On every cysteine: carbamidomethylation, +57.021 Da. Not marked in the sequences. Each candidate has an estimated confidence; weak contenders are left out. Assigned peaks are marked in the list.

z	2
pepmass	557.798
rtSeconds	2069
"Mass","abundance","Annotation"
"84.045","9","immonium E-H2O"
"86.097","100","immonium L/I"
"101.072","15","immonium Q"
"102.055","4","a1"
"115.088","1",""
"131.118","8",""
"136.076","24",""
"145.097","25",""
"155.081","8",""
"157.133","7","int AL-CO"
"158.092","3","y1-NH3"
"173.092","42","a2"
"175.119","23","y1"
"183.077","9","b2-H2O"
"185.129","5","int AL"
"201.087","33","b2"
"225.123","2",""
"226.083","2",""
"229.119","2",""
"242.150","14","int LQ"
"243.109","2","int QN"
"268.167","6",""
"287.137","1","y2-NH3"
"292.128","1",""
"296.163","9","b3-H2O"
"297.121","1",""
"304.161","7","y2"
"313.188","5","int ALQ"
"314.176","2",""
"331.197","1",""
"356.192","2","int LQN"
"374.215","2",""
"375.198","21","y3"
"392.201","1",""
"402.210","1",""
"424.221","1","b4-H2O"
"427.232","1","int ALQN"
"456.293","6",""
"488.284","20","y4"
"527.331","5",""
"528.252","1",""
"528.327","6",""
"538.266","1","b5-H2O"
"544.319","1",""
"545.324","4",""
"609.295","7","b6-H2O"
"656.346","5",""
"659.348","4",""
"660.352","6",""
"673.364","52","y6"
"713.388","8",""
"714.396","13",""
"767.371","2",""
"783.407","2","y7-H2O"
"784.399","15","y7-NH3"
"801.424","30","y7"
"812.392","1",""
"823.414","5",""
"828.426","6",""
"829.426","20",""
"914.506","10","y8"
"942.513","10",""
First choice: EALQNALAER
Confidence in the match: confident
Formula: C46H79N15O17
Monoisotopic mass: 1113.5778 Da
Matched intensity: 70%
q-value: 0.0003

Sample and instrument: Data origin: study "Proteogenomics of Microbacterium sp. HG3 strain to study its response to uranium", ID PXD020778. The biological source of the sample is Microbacterium sp. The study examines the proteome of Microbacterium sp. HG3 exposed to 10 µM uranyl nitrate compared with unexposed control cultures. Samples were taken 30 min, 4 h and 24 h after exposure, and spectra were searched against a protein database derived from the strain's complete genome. Sample details: strain: HG3. Digestion enzyme: trypsin. Instrument: Q Exactive HF.